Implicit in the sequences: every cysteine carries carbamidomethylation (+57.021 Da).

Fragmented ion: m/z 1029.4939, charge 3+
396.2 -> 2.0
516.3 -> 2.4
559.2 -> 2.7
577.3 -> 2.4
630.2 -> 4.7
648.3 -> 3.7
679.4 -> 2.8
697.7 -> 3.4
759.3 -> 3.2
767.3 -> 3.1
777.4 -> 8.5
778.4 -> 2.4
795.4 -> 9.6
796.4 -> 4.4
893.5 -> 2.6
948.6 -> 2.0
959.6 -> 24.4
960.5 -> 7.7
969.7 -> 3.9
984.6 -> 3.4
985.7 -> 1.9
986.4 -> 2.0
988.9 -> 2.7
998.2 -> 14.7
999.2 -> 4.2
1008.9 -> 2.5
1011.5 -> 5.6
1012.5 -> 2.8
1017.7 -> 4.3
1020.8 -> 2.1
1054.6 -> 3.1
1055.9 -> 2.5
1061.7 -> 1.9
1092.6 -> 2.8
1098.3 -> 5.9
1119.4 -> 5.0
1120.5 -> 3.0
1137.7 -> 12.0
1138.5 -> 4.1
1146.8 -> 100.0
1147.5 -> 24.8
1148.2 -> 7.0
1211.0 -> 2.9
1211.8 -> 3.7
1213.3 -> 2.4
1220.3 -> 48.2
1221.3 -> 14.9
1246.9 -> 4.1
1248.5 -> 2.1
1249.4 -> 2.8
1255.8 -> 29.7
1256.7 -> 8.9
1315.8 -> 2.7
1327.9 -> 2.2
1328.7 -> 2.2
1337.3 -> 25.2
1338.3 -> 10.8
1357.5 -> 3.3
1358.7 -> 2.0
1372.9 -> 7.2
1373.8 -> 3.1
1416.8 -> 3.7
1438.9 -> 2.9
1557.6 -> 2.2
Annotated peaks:
y4 516.3
b6-H2O 559.2
b6 577.3
b7-H2O 630.2
b7 648.3
y11++ 679.4
b8-H2O 777.4
b8-H2O iso1 778.4
b8 795.4
b8 iso1 796.4
y8 959.6
y8 iso1 960.5
y17++ 969.7
b20++ 984.6
y18++ 998.2
y19++ 1054.6
b11 1092.6
y20++ 1098.3
y9 1119.4
y9 iso1 1120.5
y21-H2O++ 1137.7
y21++ 1146.8
y22++ or y10 1220.3
y23++ 1255.8
y24++ 1337.3
y11 1357.5
y11 iso1 1358.7
y25++ 1372.9
b15 1416.8
y13 1557.6
Likeliest peptide: PGTSAYAFPSLGPVALAEHTCPCGEVLER, probability 0.99
Mods: only the fixed ones
Monoisotopic mass: 3085.4637 Da
Precursor mass error: -1.3 ppm
Intensity explained: 70%
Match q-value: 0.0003
Precursor neutral mass: 3085.460 Da
Specificity: one end was not made by the enzyme
Order not shown by the fragments: P1-S4, P13-A15, A17-E18, H19-T20, P22-E25, V26-R29

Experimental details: Peptides were fragmented with CID and the spectra were recorded on Orbitrap Fusion ETD. Fragment m/z values are accurate only to about 0.5. No biological sample was used; the peptides were synthesised.